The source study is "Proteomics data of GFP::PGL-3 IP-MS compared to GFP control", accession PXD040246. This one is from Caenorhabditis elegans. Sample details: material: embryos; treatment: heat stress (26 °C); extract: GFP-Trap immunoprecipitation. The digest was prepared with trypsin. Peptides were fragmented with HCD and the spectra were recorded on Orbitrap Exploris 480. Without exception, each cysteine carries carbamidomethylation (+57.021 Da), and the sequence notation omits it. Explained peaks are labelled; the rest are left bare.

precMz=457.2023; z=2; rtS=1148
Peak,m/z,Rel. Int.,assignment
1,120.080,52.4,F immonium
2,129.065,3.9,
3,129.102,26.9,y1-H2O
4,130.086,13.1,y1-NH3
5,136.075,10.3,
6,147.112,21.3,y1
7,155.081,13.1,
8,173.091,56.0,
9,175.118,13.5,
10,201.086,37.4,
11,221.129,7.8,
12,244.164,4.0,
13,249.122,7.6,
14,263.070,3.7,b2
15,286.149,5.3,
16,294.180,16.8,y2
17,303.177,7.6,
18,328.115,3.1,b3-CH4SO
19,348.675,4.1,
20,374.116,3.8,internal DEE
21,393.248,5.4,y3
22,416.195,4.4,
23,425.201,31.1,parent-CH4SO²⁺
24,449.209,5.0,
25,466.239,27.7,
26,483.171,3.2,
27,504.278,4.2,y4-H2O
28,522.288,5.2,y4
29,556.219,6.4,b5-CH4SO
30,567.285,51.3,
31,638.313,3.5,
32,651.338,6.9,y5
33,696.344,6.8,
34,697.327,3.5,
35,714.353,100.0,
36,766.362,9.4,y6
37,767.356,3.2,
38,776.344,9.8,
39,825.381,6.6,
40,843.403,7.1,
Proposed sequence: M[Oxidation]DEEVFK
Probability: 0.99
PTMs: oxidation on M1 | Theoretical neutral mass: 912.3899 Da | Precursor mass error: +0.2 ppm | Matched intensity: 34% | Backbone bonds with an ion: 6 of 6 | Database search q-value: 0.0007 | From protein: Probable Hsp90 co-chaperone cdc37 (cdc-37, O02108) | Location: 327-333 | Protein's organism: Caenorhabditis elegans | Measured neutral mass: 912.390 Da